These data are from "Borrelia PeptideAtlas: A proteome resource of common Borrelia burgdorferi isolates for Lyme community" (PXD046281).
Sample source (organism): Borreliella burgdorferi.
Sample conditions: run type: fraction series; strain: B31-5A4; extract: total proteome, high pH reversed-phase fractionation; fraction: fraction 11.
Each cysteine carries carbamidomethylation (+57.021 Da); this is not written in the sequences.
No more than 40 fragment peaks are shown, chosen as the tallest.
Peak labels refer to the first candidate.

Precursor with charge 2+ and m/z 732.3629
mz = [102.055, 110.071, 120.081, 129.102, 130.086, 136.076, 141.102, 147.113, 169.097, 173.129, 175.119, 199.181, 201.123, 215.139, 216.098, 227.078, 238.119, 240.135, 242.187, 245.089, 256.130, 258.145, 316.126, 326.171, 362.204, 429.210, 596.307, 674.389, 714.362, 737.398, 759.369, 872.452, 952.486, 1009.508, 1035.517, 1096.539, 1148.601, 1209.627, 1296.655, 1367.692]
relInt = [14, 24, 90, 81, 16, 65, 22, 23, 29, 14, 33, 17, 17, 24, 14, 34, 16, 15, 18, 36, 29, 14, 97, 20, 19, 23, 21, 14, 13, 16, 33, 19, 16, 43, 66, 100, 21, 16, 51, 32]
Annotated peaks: 147.11 [y1] | 362.20 [y3] | 596.31 [y5] | 759.37 [y6] | 872.45 [y7] | 1035.52 [y8] | 1148.60 [y9] | 129.10 [y1-H2O] | 130.09 [y1-NH3] | 102.06 [a1] | 216.10 [internal NT] | 120.08 [imm(F)] | 136.08 [imm(Y)]
Assignment: (+42.01)-SN(+0.98)AIYLYSFNTK (fairly confident, 90%)
Calculated monoisotopic mass: 1462.6980 Da
Measured neutral mass: 1462.711 Da
Order taken from the database: S1-A3, S8-F9, N10-T11